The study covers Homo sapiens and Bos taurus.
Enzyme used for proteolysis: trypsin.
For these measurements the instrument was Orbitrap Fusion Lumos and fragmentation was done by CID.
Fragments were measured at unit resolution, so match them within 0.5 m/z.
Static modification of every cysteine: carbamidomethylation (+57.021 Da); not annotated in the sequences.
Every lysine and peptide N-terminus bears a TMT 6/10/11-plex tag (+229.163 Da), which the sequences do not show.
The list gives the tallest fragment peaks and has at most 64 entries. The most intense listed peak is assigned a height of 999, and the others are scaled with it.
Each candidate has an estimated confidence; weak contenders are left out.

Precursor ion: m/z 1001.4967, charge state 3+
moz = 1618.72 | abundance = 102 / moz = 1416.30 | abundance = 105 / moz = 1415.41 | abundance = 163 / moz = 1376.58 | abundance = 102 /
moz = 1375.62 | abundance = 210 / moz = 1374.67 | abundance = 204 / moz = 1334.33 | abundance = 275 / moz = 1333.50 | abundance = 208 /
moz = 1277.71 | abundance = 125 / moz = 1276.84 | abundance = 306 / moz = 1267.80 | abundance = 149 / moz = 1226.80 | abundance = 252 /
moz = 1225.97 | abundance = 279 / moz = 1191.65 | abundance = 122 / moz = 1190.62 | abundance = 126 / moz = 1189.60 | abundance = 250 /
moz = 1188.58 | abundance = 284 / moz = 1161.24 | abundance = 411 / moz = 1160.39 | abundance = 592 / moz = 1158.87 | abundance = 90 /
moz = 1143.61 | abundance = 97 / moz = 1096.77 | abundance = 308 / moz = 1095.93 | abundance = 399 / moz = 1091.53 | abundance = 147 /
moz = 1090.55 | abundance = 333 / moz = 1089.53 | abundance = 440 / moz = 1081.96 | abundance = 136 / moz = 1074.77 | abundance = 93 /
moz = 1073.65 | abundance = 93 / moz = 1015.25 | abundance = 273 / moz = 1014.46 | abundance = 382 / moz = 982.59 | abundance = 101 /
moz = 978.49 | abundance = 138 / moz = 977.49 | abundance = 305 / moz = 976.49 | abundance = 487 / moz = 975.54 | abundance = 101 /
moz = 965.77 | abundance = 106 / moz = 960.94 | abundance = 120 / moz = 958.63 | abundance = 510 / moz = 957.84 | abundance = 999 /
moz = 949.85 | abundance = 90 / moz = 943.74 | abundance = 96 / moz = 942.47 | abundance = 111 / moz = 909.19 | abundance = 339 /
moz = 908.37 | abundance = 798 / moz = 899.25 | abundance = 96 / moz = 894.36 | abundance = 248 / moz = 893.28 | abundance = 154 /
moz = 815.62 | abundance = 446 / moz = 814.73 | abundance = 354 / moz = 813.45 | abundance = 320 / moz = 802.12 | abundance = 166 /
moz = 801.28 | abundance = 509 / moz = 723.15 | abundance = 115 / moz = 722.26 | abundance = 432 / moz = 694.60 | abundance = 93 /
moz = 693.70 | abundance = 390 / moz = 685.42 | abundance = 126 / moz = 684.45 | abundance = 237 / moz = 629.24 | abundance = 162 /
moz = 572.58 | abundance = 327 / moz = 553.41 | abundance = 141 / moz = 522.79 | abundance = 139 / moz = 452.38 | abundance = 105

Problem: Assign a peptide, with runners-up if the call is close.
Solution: {"SEIHSFNVLEGWWVLYEMTNYR": 0.99}

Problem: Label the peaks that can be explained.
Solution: 452.38: y3, 553.41: y4, 684.45: y5, 813.45: y6, 976.49: y7, 1089.53: y8, 1188.58: y9, 1374.67: y10, 522.79: b7^2, 1143.61: b8, 572.58: b8^2, 629.24: b9^2, 693.70: b10^2, 722.26: b11^2, 814.73: b12^2, 908.37: b13^2, 957.84: b14^2, 1014.46: b15^2, 1095.93: b16^2, 1160.39: b17^2, 1225.97: b18^2, 1333.50: b20^2, 685.42: y5+i, 977.49: y7+i, 1090.55: y8+i, 1189.60: y9+i, 1375.62: y10+i

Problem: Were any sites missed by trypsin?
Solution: The peptide contains none.